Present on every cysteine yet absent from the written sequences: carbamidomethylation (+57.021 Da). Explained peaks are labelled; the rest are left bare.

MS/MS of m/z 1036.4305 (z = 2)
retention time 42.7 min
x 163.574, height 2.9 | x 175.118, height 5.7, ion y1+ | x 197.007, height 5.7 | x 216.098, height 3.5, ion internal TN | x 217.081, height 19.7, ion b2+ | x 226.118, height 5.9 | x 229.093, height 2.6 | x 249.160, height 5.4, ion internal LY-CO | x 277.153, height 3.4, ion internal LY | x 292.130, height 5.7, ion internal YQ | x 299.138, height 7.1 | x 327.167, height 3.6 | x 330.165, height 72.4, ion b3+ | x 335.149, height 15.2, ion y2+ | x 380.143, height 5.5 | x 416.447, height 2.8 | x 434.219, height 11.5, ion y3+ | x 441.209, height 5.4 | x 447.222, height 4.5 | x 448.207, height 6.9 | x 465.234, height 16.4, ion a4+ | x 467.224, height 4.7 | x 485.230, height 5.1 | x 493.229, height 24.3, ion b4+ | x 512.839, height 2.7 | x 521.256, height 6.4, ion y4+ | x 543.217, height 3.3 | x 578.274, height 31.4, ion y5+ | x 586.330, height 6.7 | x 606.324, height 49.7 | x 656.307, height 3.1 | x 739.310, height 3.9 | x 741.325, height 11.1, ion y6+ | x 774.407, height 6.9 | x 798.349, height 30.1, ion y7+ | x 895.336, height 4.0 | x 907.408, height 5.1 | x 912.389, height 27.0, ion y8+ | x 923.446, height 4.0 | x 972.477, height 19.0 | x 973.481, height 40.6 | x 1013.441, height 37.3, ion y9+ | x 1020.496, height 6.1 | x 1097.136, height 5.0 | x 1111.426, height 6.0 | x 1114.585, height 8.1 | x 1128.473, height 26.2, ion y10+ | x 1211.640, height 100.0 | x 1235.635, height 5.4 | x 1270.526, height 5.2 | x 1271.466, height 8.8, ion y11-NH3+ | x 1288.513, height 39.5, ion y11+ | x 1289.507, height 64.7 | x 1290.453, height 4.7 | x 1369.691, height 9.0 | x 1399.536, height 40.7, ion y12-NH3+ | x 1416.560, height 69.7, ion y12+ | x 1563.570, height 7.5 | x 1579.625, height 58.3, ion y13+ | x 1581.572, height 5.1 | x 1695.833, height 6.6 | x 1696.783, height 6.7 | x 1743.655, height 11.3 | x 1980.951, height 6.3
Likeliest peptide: TDLYYQCDTNGYGSVCR (confidence 99%)
PTMs: only the fixed ones; Molecular formula: C86H126N24O32S2; Theoretical neutral mass: 2070.8411 Da; Mass error: +2.6 ppm; Intensity explained: 55%; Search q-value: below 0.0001; Source protein: Secretory phospholipase A2 (SMACR_06559, A0A8S8ZW63); Taxon: Sordaria macrospora; Neutral mass: 2070.846 Da; Residues whose order the peaks leave open: T1-D2

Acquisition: The analysed material came from Sordaria macrospora. Experimental condition: strain: R19027 (wild type); genotype: wild type; genome: PRJNA391581; material: mycelium; time: 7 days; medium: BMM liquid medium; method: trypsin digestion, pH 8. The protease here was trypsin.